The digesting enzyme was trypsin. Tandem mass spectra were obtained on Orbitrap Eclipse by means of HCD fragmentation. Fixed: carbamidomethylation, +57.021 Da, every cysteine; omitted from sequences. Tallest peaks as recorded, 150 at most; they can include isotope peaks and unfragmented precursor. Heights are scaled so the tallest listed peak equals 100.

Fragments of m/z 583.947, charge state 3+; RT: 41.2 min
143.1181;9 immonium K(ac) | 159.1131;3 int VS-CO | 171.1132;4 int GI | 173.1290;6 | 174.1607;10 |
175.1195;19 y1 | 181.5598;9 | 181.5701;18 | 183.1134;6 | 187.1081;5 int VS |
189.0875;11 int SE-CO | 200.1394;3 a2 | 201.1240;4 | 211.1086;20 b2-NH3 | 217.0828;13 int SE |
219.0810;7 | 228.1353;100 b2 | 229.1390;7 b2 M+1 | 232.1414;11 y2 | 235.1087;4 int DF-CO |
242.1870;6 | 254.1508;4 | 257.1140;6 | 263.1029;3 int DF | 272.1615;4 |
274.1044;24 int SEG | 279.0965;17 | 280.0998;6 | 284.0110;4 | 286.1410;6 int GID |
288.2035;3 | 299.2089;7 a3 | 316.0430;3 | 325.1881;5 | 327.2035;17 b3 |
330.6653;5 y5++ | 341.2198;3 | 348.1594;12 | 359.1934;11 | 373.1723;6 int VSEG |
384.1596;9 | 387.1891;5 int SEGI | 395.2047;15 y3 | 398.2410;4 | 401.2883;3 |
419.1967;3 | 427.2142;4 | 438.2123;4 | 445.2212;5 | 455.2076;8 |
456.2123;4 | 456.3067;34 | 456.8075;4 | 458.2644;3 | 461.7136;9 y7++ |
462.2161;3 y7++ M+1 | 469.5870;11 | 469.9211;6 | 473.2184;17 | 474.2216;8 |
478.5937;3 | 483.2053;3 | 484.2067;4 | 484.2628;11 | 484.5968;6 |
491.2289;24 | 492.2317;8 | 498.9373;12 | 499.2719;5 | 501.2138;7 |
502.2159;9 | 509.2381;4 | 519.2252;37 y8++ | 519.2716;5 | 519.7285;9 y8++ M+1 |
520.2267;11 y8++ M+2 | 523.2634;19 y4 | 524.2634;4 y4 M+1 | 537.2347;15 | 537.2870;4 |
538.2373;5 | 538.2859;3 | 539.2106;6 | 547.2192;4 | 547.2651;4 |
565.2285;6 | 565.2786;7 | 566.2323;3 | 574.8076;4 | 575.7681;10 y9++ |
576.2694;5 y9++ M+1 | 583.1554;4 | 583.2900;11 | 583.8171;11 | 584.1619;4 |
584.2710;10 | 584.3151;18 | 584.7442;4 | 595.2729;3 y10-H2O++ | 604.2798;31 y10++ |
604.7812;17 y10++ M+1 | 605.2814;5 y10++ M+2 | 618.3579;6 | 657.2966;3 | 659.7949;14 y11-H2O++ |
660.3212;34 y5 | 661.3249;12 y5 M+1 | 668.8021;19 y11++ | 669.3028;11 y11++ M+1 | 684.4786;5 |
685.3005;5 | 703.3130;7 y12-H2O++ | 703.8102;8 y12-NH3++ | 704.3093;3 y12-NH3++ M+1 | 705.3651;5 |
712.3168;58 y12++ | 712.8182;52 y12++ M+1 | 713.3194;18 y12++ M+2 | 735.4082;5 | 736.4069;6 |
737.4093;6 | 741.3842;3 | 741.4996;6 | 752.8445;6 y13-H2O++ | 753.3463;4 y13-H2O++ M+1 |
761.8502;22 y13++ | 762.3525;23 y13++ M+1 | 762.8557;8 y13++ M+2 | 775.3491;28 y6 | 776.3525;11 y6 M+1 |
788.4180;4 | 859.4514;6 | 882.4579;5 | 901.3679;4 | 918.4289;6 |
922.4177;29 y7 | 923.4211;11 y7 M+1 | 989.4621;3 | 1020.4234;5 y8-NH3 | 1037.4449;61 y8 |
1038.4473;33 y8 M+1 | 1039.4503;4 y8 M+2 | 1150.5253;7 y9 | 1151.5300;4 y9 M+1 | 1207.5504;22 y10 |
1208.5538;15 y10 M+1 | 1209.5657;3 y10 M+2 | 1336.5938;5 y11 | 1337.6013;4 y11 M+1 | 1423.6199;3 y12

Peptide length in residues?
Residues: 15.

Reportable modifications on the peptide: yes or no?
Yes. Modification list: acetylation on K2.

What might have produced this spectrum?
GK(ac)VSEGIDFDHQYGR
Est. probability: 0.99

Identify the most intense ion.
It is b2 at m/z 228.1353: the first 2 residues (GK), charge 1+.

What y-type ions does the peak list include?
y1, y2, y3, y4, y5, y6, y7, y8, y9, y10, y11, y12 and y13.

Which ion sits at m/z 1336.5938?
The peak at m/z 1336.5938 belongs to y11, i.e. the last 11 residues (EGIDFDHQYGR), charge 1+.

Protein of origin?
General transcription and DNA repair factor IIH helicase subunit XPD/RAD3 (RAD3, P06839), residues 604 to 618.